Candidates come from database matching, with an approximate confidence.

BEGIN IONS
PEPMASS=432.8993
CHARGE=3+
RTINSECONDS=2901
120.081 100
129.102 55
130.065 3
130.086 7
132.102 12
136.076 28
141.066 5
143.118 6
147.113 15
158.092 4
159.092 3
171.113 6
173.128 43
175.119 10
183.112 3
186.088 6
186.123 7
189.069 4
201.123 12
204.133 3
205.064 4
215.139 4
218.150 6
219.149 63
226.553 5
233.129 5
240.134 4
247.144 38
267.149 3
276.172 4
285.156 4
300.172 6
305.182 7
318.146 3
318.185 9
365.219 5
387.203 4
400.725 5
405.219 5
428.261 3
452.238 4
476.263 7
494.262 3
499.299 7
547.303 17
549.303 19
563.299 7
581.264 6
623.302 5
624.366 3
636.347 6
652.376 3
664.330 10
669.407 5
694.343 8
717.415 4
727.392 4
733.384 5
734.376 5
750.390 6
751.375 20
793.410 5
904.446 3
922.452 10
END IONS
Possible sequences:
1. VFKEVAEEFAK (0.99)
Mods: none; Formula: C61H93N13O18; Calculated monoisotopic mass: 1295.6762 Da; Cleavages seen: 9 of 10; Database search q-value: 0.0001; Organism: Fervidobacterium pennivorans; Measured neutral mass: 1295.676 Da
Peak assignments: 120.081 imm F | 219.149 a2 | 129.102 y1-H2O | 247.144 b2 | 147.113 y1 | 201.123 y2-NH3 | 922.452 y8 | 694.343 y6 | 130.086 y1-NH3 | 171.113 int(VA) | 143.118 int(VA-CO) | 218.150 y2 | 793.410 y7 | 623.302 y5 | 365.219 y3 | 276.172 int(FK) | 494.262 y4 | 183.112 y3²⁺ | 904.446 y8-H2O

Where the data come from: The sample material stems from Fervidobacterium pennivorans DSM 9078. Conditions of this sample: strain: DSM 9078; genome: CP003260. Digestion protease: trypsin. The data come from Orbitrap Exploris 480.